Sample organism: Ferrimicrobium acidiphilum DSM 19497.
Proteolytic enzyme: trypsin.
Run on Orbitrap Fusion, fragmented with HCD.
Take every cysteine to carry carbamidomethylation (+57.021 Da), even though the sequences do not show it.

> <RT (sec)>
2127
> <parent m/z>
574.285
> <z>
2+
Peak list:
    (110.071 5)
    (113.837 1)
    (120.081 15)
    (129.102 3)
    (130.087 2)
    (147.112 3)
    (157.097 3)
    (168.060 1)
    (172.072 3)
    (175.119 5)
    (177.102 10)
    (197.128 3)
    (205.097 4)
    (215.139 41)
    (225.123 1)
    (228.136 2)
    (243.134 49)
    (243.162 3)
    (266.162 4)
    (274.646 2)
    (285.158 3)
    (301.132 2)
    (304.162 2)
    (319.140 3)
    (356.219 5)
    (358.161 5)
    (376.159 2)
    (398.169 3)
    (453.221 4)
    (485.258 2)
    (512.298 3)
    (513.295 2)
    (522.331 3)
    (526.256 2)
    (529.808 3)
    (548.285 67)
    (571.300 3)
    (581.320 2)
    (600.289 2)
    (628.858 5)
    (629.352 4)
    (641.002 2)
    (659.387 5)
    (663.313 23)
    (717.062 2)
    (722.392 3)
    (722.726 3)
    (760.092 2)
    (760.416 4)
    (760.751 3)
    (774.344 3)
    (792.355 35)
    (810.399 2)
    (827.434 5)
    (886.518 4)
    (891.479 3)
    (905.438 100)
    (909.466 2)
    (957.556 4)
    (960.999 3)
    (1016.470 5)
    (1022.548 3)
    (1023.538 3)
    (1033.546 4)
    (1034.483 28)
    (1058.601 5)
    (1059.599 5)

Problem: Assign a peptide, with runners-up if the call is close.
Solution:
1. IELEDPFER	very strong

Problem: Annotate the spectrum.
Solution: 905.438 -> y7, 548.285 -> y4, 243.134 -> b2, 215.139 -> a2, 792.355 -> y6, 1034.483 -> y8, 663.313 -> y5, 120.081 -> imm(F), 1016.470 -> y8-H2O, 175.119 -> y1, 358.161 -> internal-LED, 356.219 -> b3, 453.221 -> y7++, 774.344 -> y6-H2O, 485.258 -> b4, 304.162 -> y2, 600.289 -> b5, 274.646 -> y4++, 225.123 -> b2-H2O